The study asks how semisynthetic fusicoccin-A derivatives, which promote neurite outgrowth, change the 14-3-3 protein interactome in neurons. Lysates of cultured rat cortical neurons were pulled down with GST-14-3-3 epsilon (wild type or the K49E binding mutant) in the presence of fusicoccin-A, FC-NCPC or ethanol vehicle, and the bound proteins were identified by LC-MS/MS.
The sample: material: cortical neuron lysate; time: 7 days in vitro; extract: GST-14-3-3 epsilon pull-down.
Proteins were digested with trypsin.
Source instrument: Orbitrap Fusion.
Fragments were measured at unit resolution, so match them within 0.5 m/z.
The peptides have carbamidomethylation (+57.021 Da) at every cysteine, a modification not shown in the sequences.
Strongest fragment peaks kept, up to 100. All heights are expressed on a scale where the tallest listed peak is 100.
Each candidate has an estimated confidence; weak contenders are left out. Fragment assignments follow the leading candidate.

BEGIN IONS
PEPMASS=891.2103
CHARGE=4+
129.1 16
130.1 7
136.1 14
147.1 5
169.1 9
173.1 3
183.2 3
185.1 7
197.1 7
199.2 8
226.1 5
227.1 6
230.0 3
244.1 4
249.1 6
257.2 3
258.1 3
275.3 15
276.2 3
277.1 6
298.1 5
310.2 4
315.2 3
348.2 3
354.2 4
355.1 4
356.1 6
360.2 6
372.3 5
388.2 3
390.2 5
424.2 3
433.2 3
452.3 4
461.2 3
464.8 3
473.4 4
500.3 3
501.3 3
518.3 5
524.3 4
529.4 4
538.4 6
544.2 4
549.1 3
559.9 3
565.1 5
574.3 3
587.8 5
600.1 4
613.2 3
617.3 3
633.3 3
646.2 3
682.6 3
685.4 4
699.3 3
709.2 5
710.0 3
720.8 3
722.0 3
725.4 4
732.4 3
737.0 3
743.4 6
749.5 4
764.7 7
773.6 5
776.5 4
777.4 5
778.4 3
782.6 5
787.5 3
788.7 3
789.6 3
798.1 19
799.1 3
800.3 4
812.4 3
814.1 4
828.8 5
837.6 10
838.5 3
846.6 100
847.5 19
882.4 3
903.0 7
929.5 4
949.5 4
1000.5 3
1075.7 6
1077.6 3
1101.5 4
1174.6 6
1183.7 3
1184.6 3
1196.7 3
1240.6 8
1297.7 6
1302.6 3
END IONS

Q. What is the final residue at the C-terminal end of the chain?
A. Lysine, symbol K.

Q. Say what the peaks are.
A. y1-H2O+ 129.1, immonium Y 136.1, y1+ 147.1, b2+ 173.1, y2-H2O+ 257.2, y2+ 275.3, b4+ 388.2, y3+ 390.2, y4-H2O+ 500.3, y4+ 518.3, y5+ 617.3, b7-H2O+ 725.4, b7+ 743.4, y15++ 798.1, y16-H2O++ 837.6, y16++ 846.6, y17++ 903.0, y8+ 949.5, b10+ 1000.5, b11+ 1101.5, y10+ 1183.7, y11+ 1240.6, b13+ 1297.7

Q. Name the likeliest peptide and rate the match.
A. ATKSPEEGAETPVYLALLPPGAEGPHGQFVQDKK
Conf.: confident

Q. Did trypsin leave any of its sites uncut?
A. 2: after K3 and K33.